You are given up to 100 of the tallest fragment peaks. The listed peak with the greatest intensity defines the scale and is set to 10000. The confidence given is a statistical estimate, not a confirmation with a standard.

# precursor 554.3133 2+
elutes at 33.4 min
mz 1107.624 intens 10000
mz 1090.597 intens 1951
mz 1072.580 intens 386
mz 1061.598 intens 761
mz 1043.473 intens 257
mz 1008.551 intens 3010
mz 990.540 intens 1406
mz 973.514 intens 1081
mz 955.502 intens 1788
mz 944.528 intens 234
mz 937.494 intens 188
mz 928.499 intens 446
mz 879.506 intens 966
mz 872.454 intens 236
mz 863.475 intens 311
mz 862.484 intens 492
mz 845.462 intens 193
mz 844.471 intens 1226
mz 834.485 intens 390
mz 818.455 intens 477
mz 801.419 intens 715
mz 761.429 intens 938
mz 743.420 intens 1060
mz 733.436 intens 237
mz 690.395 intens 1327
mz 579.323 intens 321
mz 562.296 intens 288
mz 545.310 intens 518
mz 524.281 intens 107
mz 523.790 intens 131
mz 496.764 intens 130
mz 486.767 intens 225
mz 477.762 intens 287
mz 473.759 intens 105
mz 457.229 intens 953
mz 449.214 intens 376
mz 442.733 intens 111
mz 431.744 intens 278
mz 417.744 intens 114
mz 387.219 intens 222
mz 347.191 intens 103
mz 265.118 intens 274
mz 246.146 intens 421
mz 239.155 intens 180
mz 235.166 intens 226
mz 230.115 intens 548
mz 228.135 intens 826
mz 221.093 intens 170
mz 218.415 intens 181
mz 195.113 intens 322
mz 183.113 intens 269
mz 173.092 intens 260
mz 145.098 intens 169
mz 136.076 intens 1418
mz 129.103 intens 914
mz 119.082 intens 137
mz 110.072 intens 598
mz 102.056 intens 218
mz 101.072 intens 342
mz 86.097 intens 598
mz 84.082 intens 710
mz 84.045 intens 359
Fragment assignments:
- immonium E-H2O, 84.045
- immonium K-NH3, 84.082
- immonium L/I, 86.097
- immonium Q, 101.072
- immonium E, 102.056
- immonium Y, 136.076
- y2-H2O, 228.135
- y2, 246.146
- a2, 265.118
- y3, 347.191
- b7++, 431.744
- b3, 449.214
- b8-H2O++, 486.767
- prec-H2O++, 545.310
- b4, 562.296
- b5, 690.395
- a6, 733.436
- b6-H2O, 743.420
- b6, 761.429
- a7, 834.485
- b7-H2O, 844.471
- b7-NH3, 845.462
- b7, 862.484
- b8-NH3, 973.514
- b8, 990.540
- prec, 1107.624
Suggested sequence: YERLKATQV (99%)
Chemical formula: C49H82N14O15
Error: +3.3 ppm
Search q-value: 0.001
Source protein: Gelsolin (GSN, P06396)
Residues: 235-243

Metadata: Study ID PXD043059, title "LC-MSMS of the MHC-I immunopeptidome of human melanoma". Source organism: Homo sapiens. Sample conditions: extract: MHC class I immunoprecipitated peptides. No protease was used to prepare these peptides. Source instrument: orbitrap.